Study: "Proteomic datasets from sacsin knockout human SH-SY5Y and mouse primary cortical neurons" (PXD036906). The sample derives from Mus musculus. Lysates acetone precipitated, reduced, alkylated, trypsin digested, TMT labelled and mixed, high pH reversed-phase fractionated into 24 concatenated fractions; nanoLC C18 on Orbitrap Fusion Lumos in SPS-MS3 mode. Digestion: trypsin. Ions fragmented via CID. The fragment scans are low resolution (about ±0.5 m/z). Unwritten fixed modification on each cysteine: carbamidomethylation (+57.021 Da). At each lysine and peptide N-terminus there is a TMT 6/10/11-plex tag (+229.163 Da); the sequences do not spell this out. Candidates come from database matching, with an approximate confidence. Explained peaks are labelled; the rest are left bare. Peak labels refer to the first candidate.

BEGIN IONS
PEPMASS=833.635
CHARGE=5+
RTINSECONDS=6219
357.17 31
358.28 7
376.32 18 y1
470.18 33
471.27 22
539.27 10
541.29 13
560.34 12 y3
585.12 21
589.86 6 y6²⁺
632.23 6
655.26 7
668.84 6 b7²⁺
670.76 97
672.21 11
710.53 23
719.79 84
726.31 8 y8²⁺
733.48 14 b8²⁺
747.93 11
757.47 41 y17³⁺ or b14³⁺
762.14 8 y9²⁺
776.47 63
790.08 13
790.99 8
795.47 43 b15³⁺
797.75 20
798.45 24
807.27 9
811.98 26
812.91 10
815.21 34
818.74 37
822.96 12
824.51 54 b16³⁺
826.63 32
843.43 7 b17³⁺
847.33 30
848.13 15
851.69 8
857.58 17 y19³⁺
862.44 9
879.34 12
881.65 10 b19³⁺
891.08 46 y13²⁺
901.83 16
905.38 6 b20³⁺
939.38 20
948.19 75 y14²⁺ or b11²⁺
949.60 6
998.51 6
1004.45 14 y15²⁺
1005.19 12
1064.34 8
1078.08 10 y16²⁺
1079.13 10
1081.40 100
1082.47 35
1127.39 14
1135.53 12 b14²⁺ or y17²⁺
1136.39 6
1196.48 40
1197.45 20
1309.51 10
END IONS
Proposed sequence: KFTQCNVEEYHDFLNSGGGACLFNKPSK 0.99
PTMs: only the fixed ones; Formula: C174[13C]16H291N43[15N]4O53S2; Calculated mass: 4163.1380 Da; Matched intensity: 28%; Bonds covered: 13 of 27; Source protein: Disintegrin and metalloproteinase domain-containing protein 22 (Adam22, Q9R1V6); Position in protein: 411-438; Residues whose order the peaks leave open: K1-V7, Y10-D12, L14-N15, C21-L22, F23-K25, P26-S27